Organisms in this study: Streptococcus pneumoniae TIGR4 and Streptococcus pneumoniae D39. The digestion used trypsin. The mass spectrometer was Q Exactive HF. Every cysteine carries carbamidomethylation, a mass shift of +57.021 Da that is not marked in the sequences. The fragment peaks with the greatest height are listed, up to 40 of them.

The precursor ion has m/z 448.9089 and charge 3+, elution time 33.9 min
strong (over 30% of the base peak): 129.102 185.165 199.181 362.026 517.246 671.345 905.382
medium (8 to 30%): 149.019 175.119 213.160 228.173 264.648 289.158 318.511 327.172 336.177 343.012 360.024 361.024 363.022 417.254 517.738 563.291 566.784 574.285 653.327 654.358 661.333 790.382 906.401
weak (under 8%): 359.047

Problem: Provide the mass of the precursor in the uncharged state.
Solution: That works out to 1343.705 Da: (m/z − 1.00728) × 3.

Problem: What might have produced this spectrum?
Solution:
1) VLVKDEDEKNR | confident, 99%

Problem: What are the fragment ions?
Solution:
175.119  y1
289.158  y2
417.254  y3
661.333  y5
790.382  y6
905.382  y7
517.246  y8(2+)
566.784  y9(2+)
213.160  b2
264.648  y4-H2O(2+)
185.165  a2

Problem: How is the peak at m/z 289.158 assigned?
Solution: The m/z 289.158 peak is y2, meaning the last 2 residues (NR), charge 1+.

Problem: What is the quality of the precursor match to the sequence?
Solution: Theoretical m/z 448.9088; mass error +0.3 ppm.